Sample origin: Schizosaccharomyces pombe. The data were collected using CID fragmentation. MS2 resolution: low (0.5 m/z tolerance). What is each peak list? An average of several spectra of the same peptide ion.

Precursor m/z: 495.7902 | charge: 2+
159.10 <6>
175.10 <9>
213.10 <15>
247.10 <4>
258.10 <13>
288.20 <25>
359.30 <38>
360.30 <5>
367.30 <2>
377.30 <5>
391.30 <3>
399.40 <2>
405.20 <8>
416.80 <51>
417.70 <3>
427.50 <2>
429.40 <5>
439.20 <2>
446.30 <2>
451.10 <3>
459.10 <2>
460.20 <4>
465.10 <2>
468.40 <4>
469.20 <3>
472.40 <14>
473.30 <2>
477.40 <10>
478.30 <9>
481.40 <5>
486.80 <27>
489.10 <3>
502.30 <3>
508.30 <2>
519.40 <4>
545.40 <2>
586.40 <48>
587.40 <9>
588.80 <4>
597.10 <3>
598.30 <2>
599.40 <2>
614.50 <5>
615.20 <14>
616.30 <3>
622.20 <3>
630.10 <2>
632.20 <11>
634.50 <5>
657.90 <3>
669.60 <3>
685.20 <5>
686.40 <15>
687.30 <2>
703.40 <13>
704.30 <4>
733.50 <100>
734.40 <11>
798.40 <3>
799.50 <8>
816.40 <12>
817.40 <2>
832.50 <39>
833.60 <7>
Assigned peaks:
y1 +R	175.10
y2 +I	288.20
y3 +A	359.30
y4 +I	472.40
y5 +N	586.40
y6 +F	733.50
y7 +V	832.50
y7^2+	416.80
b2 +SA	159.10
b3 +V	258.10
b4 +F	405.20
b5 +N	519.40
b6 +I	632.20
b7 +A	703.40
b8 +I	816.40
b5-NH3	502.30
b7-NH3	686.40
b8-H2O	798.40
b8-NH3	799.50
precursor-H2O^2+	486.80
y3 M+1	360.30
y4 M+1	473.30
y5 M+1	587.40
b7-NH3 M+1	687.30
b7 M+1	704.30
y6 M+1	734.40
b8 M+1	817.40
y7 M+1	833.60
Top candidate: SAVFNIAIR [99%]
Molecular formula: C45H75N13O12; Monoisotopic mass: 989.5658 Da; Share of listed intensity explained: 77%; From protein: Aminopeptidase 1 (ape1, Q9USX1); Position in protein: 712-720; Residues the ladder does not order: S1-A2